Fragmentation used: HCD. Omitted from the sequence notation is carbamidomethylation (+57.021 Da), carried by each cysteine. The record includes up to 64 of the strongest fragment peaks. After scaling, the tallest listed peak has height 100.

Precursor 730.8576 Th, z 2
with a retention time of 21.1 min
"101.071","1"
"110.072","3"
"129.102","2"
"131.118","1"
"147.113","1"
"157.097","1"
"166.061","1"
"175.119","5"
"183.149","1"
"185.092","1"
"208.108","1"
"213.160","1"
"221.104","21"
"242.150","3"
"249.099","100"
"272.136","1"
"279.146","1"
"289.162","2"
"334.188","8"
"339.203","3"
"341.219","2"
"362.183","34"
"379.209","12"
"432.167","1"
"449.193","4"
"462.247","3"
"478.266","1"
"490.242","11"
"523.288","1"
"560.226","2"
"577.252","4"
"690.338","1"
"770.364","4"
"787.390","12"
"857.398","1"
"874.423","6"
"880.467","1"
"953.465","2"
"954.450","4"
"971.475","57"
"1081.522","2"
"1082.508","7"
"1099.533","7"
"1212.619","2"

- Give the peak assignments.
  y1 = 175.119, y2 = 289.162, y3 = 449.193, y4 = 577.252, y5 = 690.338, y6 = 787.390, y7 = 874.423, y8 = 971.475, y9 = 1099.533, y10 = 1212.619, b2 = 249.099, b3 = 362.183, b4 = 490.242, y2-17 = 272.136, y3-17 = 432.167, y4-17 = 560.226, y6-17 = 770.364, y7-17 = 857.398, y8-18 = 953.465, y8-17 = 954.450, y9-18 = 1081.522, y9-17 = 1082.508, a2 = 221.104, a3 = 334.188, a4 = 462.247, int(PS-28) = 157.097, int(PS) = 185.092, int(IQ) = 242.150, int(IQP) = 339.203, int(HIQ) = 379.209, int(PSPLQ) = 523.288, Q immonium = 101.071, H immonium = 110.072

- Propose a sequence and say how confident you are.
  (-17.03)-QHIQPSPLQCNR, secure, 99%